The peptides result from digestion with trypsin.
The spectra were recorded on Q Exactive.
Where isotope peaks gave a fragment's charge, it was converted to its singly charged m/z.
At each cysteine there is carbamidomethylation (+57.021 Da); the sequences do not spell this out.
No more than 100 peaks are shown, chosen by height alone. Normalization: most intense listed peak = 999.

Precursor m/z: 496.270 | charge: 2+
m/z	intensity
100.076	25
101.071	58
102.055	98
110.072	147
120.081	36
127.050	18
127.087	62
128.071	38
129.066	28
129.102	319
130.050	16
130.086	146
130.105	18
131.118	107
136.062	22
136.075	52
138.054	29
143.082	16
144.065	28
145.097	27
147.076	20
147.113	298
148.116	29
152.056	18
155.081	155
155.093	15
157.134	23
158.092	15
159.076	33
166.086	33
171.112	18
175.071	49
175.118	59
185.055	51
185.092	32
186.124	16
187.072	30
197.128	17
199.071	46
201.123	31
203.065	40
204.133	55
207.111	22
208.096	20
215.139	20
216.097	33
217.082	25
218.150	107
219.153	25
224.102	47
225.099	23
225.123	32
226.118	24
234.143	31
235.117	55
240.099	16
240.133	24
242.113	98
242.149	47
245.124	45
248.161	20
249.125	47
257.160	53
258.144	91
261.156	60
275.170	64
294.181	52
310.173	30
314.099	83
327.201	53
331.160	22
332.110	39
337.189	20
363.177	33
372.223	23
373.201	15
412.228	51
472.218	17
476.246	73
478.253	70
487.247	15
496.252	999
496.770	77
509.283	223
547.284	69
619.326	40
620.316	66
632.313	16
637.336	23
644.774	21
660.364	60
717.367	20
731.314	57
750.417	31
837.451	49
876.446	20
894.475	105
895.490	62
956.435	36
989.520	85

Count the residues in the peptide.
Residue count: 9.

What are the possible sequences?
PGSIQPHQK
Chance of being right: 0.99
Other contenders: none close

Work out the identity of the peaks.
immonium Q 101.071
immonium H 110.072
a2 127.087
y1-H2O 129.102
y1-NH3 130.086
y1-H2O M+1 130.105
y1 147.113
y1 M+1 148.116
b2 155.081
b3-H2O 224.102
b3 242.113
y2-H2O 257.160
y2-NH3 258.144
y2 275.170
b4-H2O 337.189
internal QPH 363.177
y3 412.228
y4 509.283
y5-NH3 620.316
y5 637.336
b7 717.367
y6 750.417
y7 837.451
y8 894.475